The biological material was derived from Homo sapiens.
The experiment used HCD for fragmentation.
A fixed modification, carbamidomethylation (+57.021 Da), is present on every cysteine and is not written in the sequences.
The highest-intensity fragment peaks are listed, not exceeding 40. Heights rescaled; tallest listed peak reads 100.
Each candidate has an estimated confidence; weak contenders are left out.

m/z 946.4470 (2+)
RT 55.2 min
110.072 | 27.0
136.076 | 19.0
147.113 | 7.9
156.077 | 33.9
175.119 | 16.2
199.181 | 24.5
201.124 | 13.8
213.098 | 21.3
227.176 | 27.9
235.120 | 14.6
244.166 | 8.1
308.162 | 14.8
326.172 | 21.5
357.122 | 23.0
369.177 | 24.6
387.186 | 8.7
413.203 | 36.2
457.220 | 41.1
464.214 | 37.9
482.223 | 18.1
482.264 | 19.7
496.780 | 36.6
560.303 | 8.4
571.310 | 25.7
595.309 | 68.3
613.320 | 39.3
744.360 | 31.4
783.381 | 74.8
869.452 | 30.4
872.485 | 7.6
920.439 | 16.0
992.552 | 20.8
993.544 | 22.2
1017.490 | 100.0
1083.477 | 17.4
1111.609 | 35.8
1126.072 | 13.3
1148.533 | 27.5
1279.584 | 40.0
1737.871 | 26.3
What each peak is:
| m/z | ion |
|---|---|
| 156.077 | y_1 +H |
| 213.098 | y_2 +G |
| 457.220 | y_4 +PF |
| 783.381 | y_8 |
| 920.439 | y_9 +H |
| 1017.490 | y_10 +P |
| 1148.533 | y_11 +M |
| 1279.584 | y_12 +M |
| 326.172 | b_3 +(-17.03)-QTL |
| 413.203 | b_4 +S |
| 613.320 | b_6 +SI |
| 744.360 | b_7 +M |
| 308.162 | b_3-H2O |
| 482.223 | b_5-H2O |
| 595.309 | b_6-H2O |
| 201.124 | internal LS |
| 235.120 | internal PH |
| 110.072 | immonium H |
Best candidate: (-17.03)-QTLSSIMMPHPASAPFGH - very high
Calculated mass: 1890.8757 Da; Precursor mass error: +2.0 ppm; Bonds covered: 10 of 17; Protein match: Mediator of RNA polymerase II transcription subunit 17 (MED17, Q9NVC6); Residues: 385-402; Species: Homo sapiens; Stretches of unproven order: Q1-L3, S5-I6, P11-A14, P15-F16